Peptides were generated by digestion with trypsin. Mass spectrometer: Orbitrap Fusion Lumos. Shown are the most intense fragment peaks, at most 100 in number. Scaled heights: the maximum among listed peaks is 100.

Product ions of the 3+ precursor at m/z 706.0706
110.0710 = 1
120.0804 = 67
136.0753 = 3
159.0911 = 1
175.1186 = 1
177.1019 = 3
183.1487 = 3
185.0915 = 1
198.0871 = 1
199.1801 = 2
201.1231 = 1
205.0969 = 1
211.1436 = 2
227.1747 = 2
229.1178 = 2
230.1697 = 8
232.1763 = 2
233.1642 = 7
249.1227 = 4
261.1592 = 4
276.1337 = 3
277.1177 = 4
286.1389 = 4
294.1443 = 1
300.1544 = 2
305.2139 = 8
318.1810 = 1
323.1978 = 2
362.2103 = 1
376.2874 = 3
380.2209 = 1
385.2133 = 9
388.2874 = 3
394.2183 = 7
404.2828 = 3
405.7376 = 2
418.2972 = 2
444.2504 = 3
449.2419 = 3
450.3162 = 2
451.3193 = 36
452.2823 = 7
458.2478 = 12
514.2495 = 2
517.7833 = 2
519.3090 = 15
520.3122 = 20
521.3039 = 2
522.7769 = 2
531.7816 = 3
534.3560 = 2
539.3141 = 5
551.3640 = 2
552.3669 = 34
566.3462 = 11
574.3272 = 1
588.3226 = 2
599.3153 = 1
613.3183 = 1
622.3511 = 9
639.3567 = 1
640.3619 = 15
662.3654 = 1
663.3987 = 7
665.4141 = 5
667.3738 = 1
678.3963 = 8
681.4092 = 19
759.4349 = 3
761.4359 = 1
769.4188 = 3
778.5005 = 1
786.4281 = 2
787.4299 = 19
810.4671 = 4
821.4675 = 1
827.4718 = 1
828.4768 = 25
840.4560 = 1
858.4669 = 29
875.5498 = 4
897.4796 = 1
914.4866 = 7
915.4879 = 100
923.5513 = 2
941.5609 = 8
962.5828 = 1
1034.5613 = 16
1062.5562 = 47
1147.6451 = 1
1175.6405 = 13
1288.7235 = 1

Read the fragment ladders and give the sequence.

Precursor neutral mass is 2115.190 Da (m/z 706.0706, charge state 3+).

Reading from the C-terminal end, the y series starts at water plus a proton (19.018):
y1 451.3193: +432.3015 = K(+304.21)
y2 552.3669: +101.0476 = T
y3 681.4092: +129.0423 = E
y4 828.4768: +147.0676 = F
y5 941.5609: +113.0841 = L/I
Final y -> MH+: 1174.64 = an unassigned stretch

The b series is read from the N-terminus and starts from a proton (1.007):
b1 452.2823: +451.2750 = F with the terminal +304.21
b2 539.3141: +87.0318 = S
b3 640.3619: +101.0478 = T
b4 787.4299: +147.0680 = F
b5 858.4669: +71.0370 = A
b6 915.4879: +57.0210 = G
b7 1062.5562: +147.0683 = F
b8 1175.6405: +113.0843 = L/I
b9 1288.7235: +113.0830 = L/I

Match: [+304.2071]-FSTFAGFLLFETK[+304.2071], calculated mass 2115.190 Da. Note that the steps do not separate L from I.

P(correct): 0.99
Matched peaks: {"imm(F)": 120.0804, "int(GF-CO)": 177.1019, "int(LL-CO)": 199.1801, "int(GF)": 205.0969, "int(LL)": 227.1747, "int(FL-CO)": 233.1642, "int(TF)": 249.1227, "int(FL)": 261.1592, "int(FAG)": 276.1337, "int(FE)": 277.1177, "tag ion": 305.2139, "int(GFL)": 318.1810, "y4-H2O++": 405.7376, "y1+": 451.3193, "b1+": 452.2823, "y6-NH3++": 519.3090, "b2-H2O+": 521.3039, "y2-H2O+": 534.3560, "b2+": 539.3141, "y2+": 552.3669, "b3-H2O+": 622.3511, "b3+": 640.3619, "y3-H2O+": 663.3987, "y3+": 681.4092, "a4+": 759.4349, "b4-H2O+": 769.4188, "b4+": 787.4299, "y4-H2O+": 810.4671, "y4+": 828.4768, "b5-H2O+": 840.4560, "b5+": 858.4669, "b6-H2O+": 897.4796, "b6+": 915.4879, "y5-H2O+": 923.5513, "y5+": 941.5609, "a7+": 1034.5613, "b7+": 1062.5562, "a8+": 1147.6451, "b8+": 1175.6405, "b9+": 1288.7235}